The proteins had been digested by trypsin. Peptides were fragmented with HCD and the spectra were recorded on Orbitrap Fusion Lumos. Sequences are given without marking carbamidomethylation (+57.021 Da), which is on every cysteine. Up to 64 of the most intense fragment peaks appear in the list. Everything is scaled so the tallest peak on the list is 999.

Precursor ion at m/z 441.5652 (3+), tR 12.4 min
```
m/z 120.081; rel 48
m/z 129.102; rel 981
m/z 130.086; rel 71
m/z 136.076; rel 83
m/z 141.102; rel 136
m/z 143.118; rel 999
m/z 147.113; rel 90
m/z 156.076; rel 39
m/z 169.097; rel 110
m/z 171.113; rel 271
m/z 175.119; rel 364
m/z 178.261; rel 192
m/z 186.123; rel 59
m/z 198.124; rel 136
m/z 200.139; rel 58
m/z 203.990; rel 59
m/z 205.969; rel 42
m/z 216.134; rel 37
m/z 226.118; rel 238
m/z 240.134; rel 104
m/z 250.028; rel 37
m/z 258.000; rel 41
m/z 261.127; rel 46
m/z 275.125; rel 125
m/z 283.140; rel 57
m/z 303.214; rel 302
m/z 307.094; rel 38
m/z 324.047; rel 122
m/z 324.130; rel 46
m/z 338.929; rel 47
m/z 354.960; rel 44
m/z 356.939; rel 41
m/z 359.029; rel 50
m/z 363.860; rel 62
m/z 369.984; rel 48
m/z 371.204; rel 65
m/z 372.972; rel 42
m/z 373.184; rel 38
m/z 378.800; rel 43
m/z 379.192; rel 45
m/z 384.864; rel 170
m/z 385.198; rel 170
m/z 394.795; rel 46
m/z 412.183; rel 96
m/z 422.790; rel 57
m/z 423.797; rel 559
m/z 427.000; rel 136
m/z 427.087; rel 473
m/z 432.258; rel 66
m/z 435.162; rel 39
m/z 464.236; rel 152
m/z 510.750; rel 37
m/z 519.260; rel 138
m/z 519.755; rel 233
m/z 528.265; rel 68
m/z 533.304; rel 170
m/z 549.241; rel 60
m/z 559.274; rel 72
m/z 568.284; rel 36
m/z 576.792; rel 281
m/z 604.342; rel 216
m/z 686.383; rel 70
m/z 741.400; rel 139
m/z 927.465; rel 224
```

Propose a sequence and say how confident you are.
1. AVPQGEHATEKR (0.99)

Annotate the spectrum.
a2 143.118, y1 175.119, y2 303.214, y10 2+ 576.792, b2 171.113, PQ internal 226.118, y9-NH3 2+ 519.755, y8 927.465, y5 604.342, y10 3+ M+1 385.198, y10 3+ 384.864, y4 533.304, y8 2+ 464.236, y6 741.400, y9-H2O 2+ 519.260, PQ-CO internal 198.124, PQGE internal 412.183, y9 2+ 528.265, y3 432.258, y6 2+ 371.204, PQGEH internal 549.241, PQG internal 283.140, GEH internal 324.130, y10-NH3 2+ 568.284